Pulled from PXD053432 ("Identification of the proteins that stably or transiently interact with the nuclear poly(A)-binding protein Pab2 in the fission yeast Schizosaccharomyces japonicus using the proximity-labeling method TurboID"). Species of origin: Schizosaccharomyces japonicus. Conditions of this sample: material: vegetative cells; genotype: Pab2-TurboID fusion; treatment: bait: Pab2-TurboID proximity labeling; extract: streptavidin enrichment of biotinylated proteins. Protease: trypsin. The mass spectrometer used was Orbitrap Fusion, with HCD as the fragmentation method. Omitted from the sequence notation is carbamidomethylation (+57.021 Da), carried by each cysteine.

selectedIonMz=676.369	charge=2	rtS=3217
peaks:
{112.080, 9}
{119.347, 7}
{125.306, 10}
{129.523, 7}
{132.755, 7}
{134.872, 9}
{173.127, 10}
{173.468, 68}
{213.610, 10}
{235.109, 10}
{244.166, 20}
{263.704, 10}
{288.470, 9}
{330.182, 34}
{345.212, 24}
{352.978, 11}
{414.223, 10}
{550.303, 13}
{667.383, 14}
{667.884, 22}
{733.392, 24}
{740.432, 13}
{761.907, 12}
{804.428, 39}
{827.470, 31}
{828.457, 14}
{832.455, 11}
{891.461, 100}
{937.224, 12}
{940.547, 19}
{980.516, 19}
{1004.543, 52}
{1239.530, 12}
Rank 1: FSILSAAM(ox)GLTPK, confident
Monoisotopic mass: 1350.7217 Da | Matched intensity: 50% | Protein match: Dihydroorotate dehydrogenase (quinone), mitochondrial (ura3, B6JXQ5) | Location: 82-94 | Protein's organism: Schizosaccharomyces japonicus | Precursor neutral mass: 1350.723 Da | Residues whose order the peaks leave open: F1-S2, A7-L10, P12-K13
Peak labels: {"244.17": "y2", "345.21": "y3", "733.39": "y7", "804.43": "y8", "891.46": "y9", "1004.54": "y10", "235.11": "b2", "740.43": "y8-CH4SO", "940.55": "y10-CH4SO", "330.18": "b3-H2O"}